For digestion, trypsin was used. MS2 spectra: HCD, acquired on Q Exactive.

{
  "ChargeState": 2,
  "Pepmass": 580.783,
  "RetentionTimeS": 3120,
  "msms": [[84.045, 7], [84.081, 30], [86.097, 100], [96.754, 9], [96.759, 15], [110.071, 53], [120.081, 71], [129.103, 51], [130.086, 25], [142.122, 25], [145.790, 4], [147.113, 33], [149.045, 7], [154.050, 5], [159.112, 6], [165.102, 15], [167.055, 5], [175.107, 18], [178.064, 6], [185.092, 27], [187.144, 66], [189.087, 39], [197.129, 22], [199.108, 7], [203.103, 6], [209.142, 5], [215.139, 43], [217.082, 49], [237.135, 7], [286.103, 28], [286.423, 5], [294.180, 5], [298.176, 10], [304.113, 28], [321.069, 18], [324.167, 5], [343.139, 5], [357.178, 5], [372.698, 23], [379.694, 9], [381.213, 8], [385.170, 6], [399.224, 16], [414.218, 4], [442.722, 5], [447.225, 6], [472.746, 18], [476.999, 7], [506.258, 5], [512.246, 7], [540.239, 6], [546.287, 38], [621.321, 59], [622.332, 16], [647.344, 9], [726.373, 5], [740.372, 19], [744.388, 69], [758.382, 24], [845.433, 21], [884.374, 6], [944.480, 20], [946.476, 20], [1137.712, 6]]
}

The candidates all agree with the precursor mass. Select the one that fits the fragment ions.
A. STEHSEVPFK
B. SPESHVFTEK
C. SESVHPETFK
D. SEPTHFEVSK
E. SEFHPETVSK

C - SESVHPETFK. The matched b and y ions number 3 for A, 2 for B, 10 for C, 4 for D and 4 for E.

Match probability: 99%
Ions assigned:
- imm(E-H2O), 84.045
- imm(K-NH3), 84.081
- imm(H), 110.071
- imm(F), 120.081
- y1-H2O, 129.103
- y1-NH3, 130.086
- y1, 147.113
- a2, 189.087
- b2, 217.082
- b3-H2O, 286.103
- y2, 294.180
- b3, 304.113
- internal SVH, 324.167
- y6²⁺, 379.694
- b4-H2O, 385.170
- y8²⁺, 472.746
- y4-H2O, 506.258
- a5, 512.246
- b5, 540.239
- y5, 621.321
- y6-H2O, 740.372
- y6, 758.382
- y8, 944.480
Another precursor seems to contribute: ITTTPTPTSNK/2 at m/z 580.81, with b2 215.139, y5 546.287, y7 744.388, y8 845.433, y9 946.476